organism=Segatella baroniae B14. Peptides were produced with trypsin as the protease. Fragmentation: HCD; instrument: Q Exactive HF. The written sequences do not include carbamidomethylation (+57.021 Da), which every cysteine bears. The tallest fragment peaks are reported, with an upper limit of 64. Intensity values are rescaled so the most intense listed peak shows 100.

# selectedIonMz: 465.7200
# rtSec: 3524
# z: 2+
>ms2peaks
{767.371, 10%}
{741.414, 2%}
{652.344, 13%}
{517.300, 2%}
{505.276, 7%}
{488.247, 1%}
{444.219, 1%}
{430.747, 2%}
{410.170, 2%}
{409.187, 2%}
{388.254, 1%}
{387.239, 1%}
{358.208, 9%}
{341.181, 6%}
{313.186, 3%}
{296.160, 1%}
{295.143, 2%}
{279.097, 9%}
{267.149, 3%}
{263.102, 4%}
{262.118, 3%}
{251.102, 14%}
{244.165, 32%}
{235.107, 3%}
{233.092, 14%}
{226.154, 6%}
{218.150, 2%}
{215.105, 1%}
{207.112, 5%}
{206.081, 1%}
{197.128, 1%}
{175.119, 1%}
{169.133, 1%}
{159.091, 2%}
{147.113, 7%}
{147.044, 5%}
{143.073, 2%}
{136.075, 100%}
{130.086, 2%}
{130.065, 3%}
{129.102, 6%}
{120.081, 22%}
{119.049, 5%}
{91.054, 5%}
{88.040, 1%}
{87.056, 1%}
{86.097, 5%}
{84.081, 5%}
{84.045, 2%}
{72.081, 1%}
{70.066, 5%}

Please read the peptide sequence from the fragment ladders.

The 2+ precursor at m/z 465.7200 corresponds to a neutral mass of 929.425 Da.

The y series goes from the C-terminus, and its starting value is water plus a proton (19.018):
y1 147.113: +128.095 = K
y2 244.165: +97.052 = P
y3 358.208: +114.043 = N
y4 505.276: +147.068 = F
y5 652.344: +147.068 = F
y6 767.371: +115.027 = D
MH+ - last y ion: 163.06 = Y

Peptide: YDFFNPK | calculated mass: 929.428 Da.

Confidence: 99%
Marked peaks: immonium P 70.066, immonium K-NH3 84.081, immonium N 87.056, immonium D 88.040, immonium F 120.081, y1-H2O 129.102, y1-NH3 130.086, immonium Y 136.075, y1 147.113, y2-H2O 226.154, int DF-CO 235.107, y2 244.165, a2 251.102, int FN 262.118, int DF 263.102, int FF-CO 267.149, b2 279.097, int FF 295.143, y3-NH3 341.181, y3 358.208, int FFN 409.187, int DFF 410.170, y4-NH3 488.247, y4 505.276, y5 652.344, y6 767.371